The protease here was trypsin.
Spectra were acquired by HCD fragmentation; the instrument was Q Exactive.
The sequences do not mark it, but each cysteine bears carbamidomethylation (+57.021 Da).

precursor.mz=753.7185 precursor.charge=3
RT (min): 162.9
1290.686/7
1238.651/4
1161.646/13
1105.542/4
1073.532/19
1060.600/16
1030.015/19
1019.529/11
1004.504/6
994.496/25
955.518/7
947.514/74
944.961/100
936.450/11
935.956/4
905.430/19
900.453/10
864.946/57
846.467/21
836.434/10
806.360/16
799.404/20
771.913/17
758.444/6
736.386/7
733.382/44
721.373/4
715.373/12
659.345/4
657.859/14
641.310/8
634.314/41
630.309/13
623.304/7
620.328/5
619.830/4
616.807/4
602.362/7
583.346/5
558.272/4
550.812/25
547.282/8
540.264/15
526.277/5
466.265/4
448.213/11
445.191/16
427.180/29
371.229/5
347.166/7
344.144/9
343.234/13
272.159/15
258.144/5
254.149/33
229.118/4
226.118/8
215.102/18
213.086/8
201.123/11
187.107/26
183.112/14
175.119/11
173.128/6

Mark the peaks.
- 173.128: a2
- 175.119: y1
- 183.112: b2-H2O
- 187.107: int DV-CO
- 201.123: b2
- 215.102: int DV
- 229.118: int LD
- 254.149: b3-H2O
- 258.144: int SAV
- 272.159: b3
- 343.234: a4
- 371.229: b4
- 550.812: y10^2
- 602.362: y5
- 657.859: y12^2
- 715.373: y13^2
- 771.913: y14^2
- 836.434: y15^2
- 864.946: y16^2
- 935.956: y17-H2O^2
- 936.450: y17-NH3^2
- 944.961: y17^2
- 994.496: y18^2
- 1030.015: y19^2
- 1073.532: y20^2

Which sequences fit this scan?
1) ISAVCGELDVDGLRGDIVTNR (99%)
Probable co-eluting peptide: FGAHLPDPLAPGALTPAQQAER (3+, m/z 753.06): b5 526.277, y7 799.404, y8 900.453, b10 1019.529, y12 1238.651